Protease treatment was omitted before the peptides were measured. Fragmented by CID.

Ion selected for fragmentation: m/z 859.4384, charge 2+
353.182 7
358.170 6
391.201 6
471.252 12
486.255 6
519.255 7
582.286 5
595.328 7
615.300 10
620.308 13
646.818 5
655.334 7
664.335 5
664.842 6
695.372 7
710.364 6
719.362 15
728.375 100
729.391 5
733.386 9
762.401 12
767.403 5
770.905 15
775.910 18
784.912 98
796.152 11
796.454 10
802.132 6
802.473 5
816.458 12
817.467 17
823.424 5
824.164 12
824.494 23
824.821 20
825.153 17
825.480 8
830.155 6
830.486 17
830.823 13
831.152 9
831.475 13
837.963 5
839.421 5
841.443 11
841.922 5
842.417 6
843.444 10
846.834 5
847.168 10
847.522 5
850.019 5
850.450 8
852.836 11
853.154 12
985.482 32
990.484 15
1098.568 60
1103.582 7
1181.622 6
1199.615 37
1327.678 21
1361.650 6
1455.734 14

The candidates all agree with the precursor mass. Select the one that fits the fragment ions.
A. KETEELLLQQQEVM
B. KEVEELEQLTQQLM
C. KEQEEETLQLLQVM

B

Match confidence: confident, 99%
Peak labels: 358.170 int(TQQ) | 391.201 y3 | 486.255 b4 | 519.255 y4 | 615.300 b5 | 620.308 y5 | 655.334 b11-18^2 | 664.335 b11^2 | 664.842 b11^2 M+1 | 710.364 b6-18 | 719.362 b12-18^2 | 728.375 b6 | 733.386 y6 | 775.910 b13-18^2 | 784.912 b13^2 | 839.421 b7-18 | 843.444 y7-18 | 985.482 b8 | 990.484 y8 | 1098.568 b9 | 1103.582 y9 | 1199.615 b10 | 1327.678 b11 | 1361.650 y11 | 1455.734 b12